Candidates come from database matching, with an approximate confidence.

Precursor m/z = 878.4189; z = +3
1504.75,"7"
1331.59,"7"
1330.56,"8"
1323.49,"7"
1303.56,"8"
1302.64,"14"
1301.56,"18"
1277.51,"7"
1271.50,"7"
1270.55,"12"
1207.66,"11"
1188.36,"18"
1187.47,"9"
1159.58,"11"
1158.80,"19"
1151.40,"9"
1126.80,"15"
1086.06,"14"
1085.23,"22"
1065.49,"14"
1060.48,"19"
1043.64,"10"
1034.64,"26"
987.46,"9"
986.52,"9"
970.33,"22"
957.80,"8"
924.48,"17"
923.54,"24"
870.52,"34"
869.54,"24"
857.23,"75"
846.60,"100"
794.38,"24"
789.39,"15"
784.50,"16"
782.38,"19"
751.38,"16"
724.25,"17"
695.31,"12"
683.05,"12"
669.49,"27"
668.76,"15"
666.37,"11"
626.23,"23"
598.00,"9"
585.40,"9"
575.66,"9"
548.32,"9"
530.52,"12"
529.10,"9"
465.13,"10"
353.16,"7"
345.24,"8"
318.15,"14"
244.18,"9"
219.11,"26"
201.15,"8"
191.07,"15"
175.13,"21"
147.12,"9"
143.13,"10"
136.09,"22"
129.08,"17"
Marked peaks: 136.09 immonium Y, 175.13 y1, 191.07 a2, 201.15 b2-H2O, 219.11 b2, 318.15 b3, 345.24 y3, 465.13 b4, 548.32 b5-H2O, 666.37 y6, 695.31 b6, 794.38 y8, 870.52 y16^2, 923.54 y9, 924.48 y9 13C, 970.33 y18^2, 1034.64 y19^2, 1060.48 y10, 1085.23 y20^2, 1151.40 b10, 1158.80 y21^2, 1277.51 y12-NH3
Leading candidate: SMVM[Oxidation]TEAQKESTAYHEAGHAIIGR
P(correct): 0.99
Alternatives: nothing close
Modified residues: oxidation on M4
Monoisotopic mass: 2632.2374 Da
Precursor error: -0.9 ppm
Share of listed intensity explained: 36%
Neutral mass: 2632.235 Da
Residues the ladder does not order: S1-M2, A7-Q8, K9-E10, S11-Y14, A17-G18, H19-I21, I22-G23

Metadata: Enzymatic digestion was performed using trypsin. Spectra from Orbitrap Fusion, fragmentation method HCD. Fragment masses are of low resolution, good to about 0.5 m/z.